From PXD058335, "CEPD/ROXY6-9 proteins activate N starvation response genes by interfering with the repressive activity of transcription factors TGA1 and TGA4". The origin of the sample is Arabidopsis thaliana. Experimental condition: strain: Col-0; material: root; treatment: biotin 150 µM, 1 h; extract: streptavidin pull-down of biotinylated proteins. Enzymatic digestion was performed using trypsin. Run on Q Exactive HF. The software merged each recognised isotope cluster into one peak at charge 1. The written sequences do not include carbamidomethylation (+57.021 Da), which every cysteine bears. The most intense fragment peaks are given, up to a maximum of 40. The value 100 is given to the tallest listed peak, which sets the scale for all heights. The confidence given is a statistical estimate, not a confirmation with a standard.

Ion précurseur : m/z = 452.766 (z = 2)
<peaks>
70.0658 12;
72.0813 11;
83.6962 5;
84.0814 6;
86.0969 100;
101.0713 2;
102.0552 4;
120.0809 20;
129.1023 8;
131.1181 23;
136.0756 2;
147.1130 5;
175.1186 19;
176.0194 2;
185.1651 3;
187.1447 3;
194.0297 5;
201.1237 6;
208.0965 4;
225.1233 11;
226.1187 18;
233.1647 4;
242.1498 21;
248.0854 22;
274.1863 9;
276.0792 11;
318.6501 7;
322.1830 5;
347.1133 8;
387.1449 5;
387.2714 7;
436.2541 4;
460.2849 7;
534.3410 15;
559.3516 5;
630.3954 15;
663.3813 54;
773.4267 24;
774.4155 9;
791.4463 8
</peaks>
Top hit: LQEFLVR
Match probability: 0.99
Mods: none | Elemental formula: C42H69N11O11 | Monoisotopic mass: 903.5178 Da | Bond coverage: 6 of 6 | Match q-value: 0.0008
Annotation: imm. V at 72.0813, imm. L/I at 86.0969, imm. Q at 101.0713, imm. E at 102.0552, imm. F at 120.0809, y1 at 175.1186, b2-NH3 at 225.1233, b2 at 242.1498, y2 at 274.1863, y3 at 387.2714, y4 at 534.3410, y5 at 663.3813, y6-H2O at 773.4267, y6-NH3 at 774.4155, y6 at 791.4463